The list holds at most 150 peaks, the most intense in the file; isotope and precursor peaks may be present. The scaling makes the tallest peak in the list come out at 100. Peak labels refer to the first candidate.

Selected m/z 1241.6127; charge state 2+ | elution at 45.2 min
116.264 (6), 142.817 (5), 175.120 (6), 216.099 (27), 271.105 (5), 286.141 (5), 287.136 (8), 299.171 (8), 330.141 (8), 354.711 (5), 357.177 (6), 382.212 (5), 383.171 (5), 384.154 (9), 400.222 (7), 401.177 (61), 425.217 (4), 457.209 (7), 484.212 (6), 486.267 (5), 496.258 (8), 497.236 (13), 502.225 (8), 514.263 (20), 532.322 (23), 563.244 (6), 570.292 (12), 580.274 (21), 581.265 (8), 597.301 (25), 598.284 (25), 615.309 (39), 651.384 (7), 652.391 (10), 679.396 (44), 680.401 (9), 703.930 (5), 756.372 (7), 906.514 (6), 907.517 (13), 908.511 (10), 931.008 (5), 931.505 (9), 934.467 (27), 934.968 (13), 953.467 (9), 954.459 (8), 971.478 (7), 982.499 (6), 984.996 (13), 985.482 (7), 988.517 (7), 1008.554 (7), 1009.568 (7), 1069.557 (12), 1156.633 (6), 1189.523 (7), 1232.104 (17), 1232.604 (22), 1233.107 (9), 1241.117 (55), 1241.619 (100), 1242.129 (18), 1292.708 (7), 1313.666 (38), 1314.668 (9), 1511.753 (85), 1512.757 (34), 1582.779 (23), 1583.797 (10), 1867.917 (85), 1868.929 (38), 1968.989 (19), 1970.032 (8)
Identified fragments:
175.120	y1
216.099	b2
286.141	int TPS
287.136	int TNA
299.171	int NAL
330.141	b3
357.177	int PSTA
383.171	b4-18
384.154	b4-17
400.222	int TNAL
401.177	b4
486.267	a5
496.258	b5-18
497.236	b5-17
514.263	b5
532.322	y4
597.301	b6-18
598.284	b6-17
615.309	b6
679.396	y5
680.401	y5 M+1
756.372	y13^2
934.467	y17^2
934.968	y17^2 M+1
953.467	b10-18
971.478	b10
982.499	y8
984.996	y18^2
1241.619	precursor^2
1242.129	precursor^2 M+1
1313.666	y11
1314.668	y11 M+1
1511.753	y13
1512.757	y13 M+1
1582.779	y14
1867.917	y17
1868.929	y17 M+1
1968.989	y18
Leading candidate: NTNALTPSTAPTPFSSTDFPLFR (0.90)
Modifications: none
Precursor error: -2.7 ppm
Organism: Cellulophaga lytica
Neutral mass: 2481.211 Da
Residues whose order the peaks leave open: N1-T2, P7-T9, P11-T12, P13-S15, S16-D18, P20-F22

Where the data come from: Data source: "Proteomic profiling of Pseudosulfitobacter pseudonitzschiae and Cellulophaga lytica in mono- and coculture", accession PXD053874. Species in the dataset: Cellulophaga lytica and Pseudosulfitobacter pseudonitzschiae. Digestion enzyme: trypsin. Spectra were recorded on Orbitrap Exploris 480 using HCD fragmentation.